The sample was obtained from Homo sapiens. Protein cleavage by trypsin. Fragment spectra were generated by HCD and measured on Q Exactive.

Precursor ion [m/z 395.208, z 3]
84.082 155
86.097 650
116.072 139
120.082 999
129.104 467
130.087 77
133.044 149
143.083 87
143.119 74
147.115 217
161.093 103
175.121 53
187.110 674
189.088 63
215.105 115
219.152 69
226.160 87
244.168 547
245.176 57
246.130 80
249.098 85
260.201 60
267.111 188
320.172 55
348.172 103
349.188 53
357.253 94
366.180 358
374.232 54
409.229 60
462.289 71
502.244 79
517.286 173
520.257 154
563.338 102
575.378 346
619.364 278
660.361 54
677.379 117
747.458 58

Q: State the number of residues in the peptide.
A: Its length is 10 residues.

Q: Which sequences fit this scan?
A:
- EHVPGFC(+57.02)LPK (confidence 99%)

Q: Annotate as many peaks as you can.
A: 147.115 is y1+ | 244.168 is y2+ | 357.253 is y3+ | 517.286 is y4+ | 267.111 is b2+ | 366.180 is b3+ | 520.257 is b5+ | 129.104 is y1-H2O+ | 130.087 is y1-NH3+ | 226.160 is y2-H2O+ | 249.098 is b2-H2O+ | 348.172 is b3-H2O+ | 502.244 is b5-H2O+ | 84.082 is K-NH3 immonium | 86.097 is L/I immonium | 120.082 is F immonium | 133.044 is C(cam) immonium

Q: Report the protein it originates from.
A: Stalled ribosome sensor GCN1 (GCN1, Q92616), residues 2249 to 2258.

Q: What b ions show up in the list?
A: b2, b3 and b5.

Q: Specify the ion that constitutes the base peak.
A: It is F immonium at m/z 120.082: the immonium ion of phenylalanine.